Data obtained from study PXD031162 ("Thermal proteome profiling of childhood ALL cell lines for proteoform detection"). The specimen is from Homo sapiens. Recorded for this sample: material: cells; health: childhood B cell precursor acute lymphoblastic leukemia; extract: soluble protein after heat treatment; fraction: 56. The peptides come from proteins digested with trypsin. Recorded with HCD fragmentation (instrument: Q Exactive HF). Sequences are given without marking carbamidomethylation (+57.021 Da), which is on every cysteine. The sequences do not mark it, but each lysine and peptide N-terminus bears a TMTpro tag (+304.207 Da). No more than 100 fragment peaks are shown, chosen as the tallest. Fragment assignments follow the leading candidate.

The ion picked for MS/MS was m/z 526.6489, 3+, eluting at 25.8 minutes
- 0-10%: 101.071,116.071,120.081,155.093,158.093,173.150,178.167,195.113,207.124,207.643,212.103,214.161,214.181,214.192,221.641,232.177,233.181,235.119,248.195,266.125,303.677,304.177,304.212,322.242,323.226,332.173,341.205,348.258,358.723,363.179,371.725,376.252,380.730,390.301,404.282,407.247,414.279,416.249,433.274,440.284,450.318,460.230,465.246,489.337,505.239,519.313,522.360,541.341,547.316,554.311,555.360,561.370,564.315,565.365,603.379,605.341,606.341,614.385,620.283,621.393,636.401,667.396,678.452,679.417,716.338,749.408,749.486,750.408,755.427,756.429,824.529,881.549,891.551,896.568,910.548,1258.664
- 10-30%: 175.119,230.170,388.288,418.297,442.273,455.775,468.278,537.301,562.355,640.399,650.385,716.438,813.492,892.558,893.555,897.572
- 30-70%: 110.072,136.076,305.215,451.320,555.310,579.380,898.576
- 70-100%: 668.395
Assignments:
y(1)	451.320
y(2)	579.380
y(3)	716.438
y(3)++	358.723
y(4)	813.492
y(4)++	407.247
y(5)	910.548
y(5)++	455.775
b(1)	468.278
b(2)	555.310
b(3)	668.395
b(7)++	564.315
y(2)-H2O	561.370
y(2)-NH3	562.355
y(7)-NH3++	547.316
b(2)-H2O	537.301
b(3)-H2O	650.385
a(1)	440.284
a(3)	640.399
PP internal	195.113
PH-CO internal	207.124
PH internal	235.119
HQ internal	266.125
PPH internal	332.173
PHQ internal	363.179
PPHQ internal	460.230
Q immonium	101.071
H immonium	110.072
Y immonium	136.076
cleaved tag	305.215
Leading candidate: YSLPPHQK 0.99
Theoretical neutral mass: 1576.9223 Da | Error: +1.7 ppm | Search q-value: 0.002 | Protein: Dihydrolipoyllysine-residue acetyltransferase component of pyruvate dehydrogenase complex, mitochondrial (DLAT, P10515) | Residues: 86-93 | Neutral mass: 1576.925 Da | Peptide ends: one end was not made by the enzyme | Residues whose order the peaks leave open: none